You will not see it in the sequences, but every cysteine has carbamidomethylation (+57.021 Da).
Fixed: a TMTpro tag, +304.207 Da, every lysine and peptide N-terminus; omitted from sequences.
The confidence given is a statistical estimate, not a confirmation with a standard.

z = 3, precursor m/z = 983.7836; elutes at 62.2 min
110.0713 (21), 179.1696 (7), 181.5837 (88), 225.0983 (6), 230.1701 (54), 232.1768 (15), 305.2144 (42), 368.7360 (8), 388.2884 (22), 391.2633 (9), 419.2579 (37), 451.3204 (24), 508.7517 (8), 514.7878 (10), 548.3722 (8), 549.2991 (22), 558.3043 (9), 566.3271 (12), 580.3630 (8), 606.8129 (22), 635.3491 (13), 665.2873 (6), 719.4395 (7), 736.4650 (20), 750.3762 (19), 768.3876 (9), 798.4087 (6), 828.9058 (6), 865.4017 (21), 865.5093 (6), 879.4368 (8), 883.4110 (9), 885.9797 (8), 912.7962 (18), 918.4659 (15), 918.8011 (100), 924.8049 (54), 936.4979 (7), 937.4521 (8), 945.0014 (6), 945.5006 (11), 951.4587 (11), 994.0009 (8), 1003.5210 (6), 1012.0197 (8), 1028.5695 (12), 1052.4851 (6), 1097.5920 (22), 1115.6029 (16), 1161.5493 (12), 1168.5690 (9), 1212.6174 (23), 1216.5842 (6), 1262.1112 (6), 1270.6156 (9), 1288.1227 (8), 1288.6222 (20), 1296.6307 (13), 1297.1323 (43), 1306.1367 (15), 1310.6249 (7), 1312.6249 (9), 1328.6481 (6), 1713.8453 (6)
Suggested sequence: NFS[Phospho]DDEKDDS[Phospho]YEREK (confident)
Monoisotopic mass: 2948.3300 Da
Precursor mass error: -0.3 ppm
Share of listed intensity explained: 34%
Bonds covered: 7 of 14
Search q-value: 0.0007
Observed mass: 2948.329 Da
Matched peaks: 451.32: y1 | 580.36: y2 | 736.47: y3 | 368.74: y3^2+ | 865.51: y4 | 1028.57: y5 | 514.79: y5^2+ | 419.26: b1 | 566.33: b2 | 719.44: y3-NH3 | 1097.59: y6-H3PO4 | 1212.62: y7-H3PO4 | 606.81: y7-H3PO4^2+ | 945.00: y10-H3PO4^2+ | 549.30: b2-NH3 | 635.35: b3-H3PO4 | 750.38: b4-H3PO4 | 865.40: b5-H3PO4 | 828.91: b9-H3PO4^2+ | 391.26: a1 | 305.21: tag ion | 945.50: y10-H3PO4^2+ M+1

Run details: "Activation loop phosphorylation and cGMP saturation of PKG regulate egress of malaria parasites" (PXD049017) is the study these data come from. Organism(s): Plasmodium falciparum 3D7. Sample conditions: strain: 3D7; material: schizonts; treatment: compound 2 for 2 h then washout for 15 min; extract: phosphopeptides (SMOAC TiO2 and Fe-NTA), high pH reversed-phase fraction; tmt mix: PKG-GFP control, pkg T695A and pkg T695E lines (rapamycin treated), 3 biological x 2 technical replicates; fraction: 4. Enzyme: trypsin. Instrument used: Orbitrap Eclipse. Fragmentation used: HCD.